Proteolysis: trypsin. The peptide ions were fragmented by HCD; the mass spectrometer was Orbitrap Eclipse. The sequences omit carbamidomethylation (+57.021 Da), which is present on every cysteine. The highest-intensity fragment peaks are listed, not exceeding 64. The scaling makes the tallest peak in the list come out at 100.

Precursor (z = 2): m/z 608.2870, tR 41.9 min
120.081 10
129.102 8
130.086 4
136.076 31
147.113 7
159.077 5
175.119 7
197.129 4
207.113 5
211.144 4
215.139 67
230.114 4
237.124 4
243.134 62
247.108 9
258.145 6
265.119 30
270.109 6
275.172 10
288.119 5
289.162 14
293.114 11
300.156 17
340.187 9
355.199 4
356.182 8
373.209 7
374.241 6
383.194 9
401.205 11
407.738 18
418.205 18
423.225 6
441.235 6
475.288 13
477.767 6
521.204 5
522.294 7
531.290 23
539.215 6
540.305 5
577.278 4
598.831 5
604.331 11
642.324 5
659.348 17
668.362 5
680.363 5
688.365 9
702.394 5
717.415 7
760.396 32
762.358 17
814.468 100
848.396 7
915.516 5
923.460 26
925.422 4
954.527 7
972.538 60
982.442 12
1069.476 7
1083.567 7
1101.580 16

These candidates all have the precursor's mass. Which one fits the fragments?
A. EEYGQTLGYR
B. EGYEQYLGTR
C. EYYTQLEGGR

The answer is EYYTQLEGGR, option C. b and y ions matched: 1 for A, 1 for B and 8 for C.

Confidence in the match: very strong
Peaks accounted for: 136.076 is imm Y | 175.119 is y(1) | 265.119 is a(2) | 289.162 is y(3) | 293.114 is b(2) | 418.205 is y(4) | 531.290 is y(5) | 539.215 is b(4)-H2O | 642.324 is y(6)-NH3 | 659.348 is y(6) | 760.396 is y(7) | 923.460 is y(8)
Probably co-isolated: IEGTPLETVQK [z=2] - 147.113 is y(1) | 243.134 is b(2) | 275.172 is y(2) | 300.156 is b(3) | 374.241 is y(3) | 401.205 is b(4) | 475.288 is y(4) | 604.331 is y(5) | 717.415 is y(6) | 814.468 is y(7) | 915.516 is y(8) | 972.538 is y(9) | 1101.580 is y(10)